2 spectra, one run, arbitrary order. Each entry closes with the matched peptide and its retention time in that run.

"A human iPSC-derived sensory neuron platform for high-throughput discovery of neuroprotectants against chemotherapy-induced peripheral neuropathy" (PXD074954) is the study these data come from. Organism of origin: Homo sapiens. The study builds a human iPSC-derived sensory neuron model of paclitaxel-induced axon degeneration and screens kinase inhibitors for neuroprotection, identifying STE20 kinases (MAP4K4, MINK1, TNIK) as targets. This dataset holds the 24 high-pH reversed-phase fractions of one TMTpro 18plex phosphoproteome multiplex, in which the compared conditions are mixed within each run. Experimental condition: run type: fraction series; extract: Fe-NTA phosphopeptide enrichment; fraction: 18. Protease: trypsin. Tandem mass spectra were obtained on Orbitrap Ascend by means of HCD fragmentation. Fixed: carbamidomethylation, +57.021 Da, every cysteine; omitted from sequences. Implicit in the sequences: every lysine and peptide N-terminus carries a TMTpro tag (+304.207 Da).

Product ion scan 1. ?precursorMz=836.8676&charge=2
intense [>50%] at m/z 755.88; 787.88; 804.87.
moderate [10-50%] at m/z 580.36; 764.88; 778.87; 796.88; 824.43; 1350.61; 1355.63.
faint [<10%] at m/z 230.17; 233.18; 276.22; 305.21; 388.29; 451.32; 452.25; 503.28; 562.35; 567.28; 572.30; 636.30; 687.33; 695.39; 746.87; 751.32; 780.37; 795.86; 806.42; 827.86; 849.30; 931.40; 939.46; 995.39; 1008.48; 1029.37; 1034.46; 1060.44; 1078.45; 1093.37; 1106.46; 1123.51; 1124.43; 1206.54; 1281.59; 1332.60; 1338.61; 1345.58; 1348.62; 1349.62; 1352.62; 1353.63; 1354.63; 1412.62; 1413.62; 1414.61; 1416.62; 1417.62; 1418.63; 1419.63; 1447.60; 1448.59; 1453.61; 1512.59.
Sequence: M(+15.99)DS(+79.97)DEDEK [0.99]
Peak labels: tag ion at 305.21, y1 at 451.32, b1 at 452.25, b2-CH4SO at 503.28, y2-H2O at 562.35, b2 at 567.28, y2 at 580.36, b3-H3PO4 at 636.30, y3 at 695.39, b4-H3PO4 at 751.32, prec-H3PO4++ at 787.88, prec-CH4SO++ at 804.87, y4-H2O at 806.42, y4 at 824.43, prec-H2O++ at 827.86, b4 at 849.30, y5 at 939.46, b6-H3PO4 at 995.39, y6-H3PO4 at 1008.48, b6-CH4SO at 1029.37, b6 at 1093.37, y6 at 1106.46, y7-H3PO4 at 1123.51, b7-H3PO4 at 1124.43
RT: 30.3 min

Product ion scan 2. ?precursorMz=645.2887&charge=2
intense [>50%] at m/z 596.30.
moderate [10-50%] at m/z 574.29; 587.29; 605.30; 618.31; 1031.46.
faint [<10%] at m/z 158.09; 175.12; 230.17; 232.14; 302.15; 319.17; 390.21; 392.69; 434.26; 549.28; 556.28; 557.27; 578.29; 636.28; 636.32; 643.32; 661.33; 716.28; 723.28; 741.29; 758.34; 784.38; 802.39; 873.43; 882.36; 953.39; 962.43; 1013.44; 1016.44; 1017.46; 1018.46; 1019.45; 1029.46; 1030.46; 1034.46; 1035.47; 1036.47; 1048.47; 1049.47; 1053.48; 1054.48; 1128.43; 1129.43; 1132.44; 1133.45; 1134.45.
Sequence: EDS(+79.97)PSASGR [0.99]
Peak labels: y1-NH3 at 158.09, y1 at 175.12, y2 at 232.14, y3-NH3 at 302.15, y3 at 319.17, y4 at 390.21, b1 at 434.26, b2 at 549.28, y6-H2O at 556.28, y6-NH3 at 557.27, y6 at 574.29, prec-H3PO4++ at 596.30, b3-H3PO4 at 618.31, prec-H2O++ at 636.28, y7-H3PO4 at 643.32, b3 at 716.28, y7-H2O at 723.28, y7 at 741.29, y8-H3PO4 at 758.34, b5-H3PO4 at 802.39, b6-H3PO4 at 873.43, b5-H2O at 882.36, b6-H2O at 953.39
RT: 21.5 min